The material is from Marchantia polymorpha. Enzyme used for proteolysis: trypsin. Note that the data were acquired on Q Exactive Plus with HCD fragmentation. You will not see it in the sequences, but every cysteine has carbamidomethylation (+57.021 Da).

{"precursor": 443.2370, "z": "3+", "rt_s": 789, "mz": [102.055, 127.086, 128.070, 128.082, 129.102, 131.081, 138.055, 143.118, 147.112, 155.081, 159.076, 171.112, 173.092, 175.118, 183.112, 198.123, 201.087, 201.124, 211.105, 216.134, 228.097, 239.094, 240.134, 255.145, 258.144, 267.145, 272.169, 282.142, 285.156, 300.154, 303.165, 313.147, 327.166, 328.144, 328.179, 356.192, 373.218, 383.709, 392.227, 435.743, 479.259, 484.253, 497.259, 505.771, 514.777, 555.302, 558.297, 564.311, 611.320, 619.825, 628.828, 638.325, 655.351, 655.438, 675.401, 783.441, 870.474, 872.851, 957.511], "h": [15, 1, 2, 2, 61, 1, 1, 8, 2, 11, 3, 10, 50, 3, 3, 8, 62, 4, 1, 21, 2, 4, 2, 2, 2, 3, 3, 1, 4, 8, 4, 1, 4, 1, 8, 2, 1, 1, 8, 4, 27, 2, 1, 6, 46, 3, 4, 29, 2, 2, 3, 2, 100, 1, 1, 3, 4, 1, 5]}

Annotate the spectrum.
655.351 -> y6, 201.087 -> b2, 173.092 -> a2, 514.777 -> y10^2+, 564.311 -> y11^2+, 479.259 -> y9^2+, 216.134 -> SK internal, 102.055 -> immonium E, 155.081 -> PG internal, 171.112 -> VA internal, 143.118 -> VA-CO internal, 300.154 -> b3, 328.179 -> y6^2+, 392.227 -> y7^2+, 198.123 -> SK-H2O internal, 505.771 -> y10-H2O^2+, 957.511 -> y9, 870.474 -> y8, 435.743 -> y8^2+, 558.297 -> y5, 285.156 -> SSK-H2O internal, 327.166 -> QTP internal, 303.165 -> SSK internal, 783.441 -> y7, 175.118 -> y1, 555.302 -> y11-H2O^2+, 272.169 -> y2, 159.076 -> AS internal, 628.828 -> y12^2+, 258.144 -> VAS internal, 619.825 -> y12-H2O^2+, 356.192 -> y3-NH3, 240.134 -> VAS-H2O internal, 484.253 -> y4-NH3, 638.325 -> y6-NH3, 255.145 -> y2-NH3, 383.709 -> y7-NH3^2+, 127.086 -> PG-CO internal, 373.218 -> y3, 131.081 -> AS-CO internal, 282.142 -> b3-H2O

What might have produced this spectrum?
AEVASSKPGQTPR
Confidence: 99%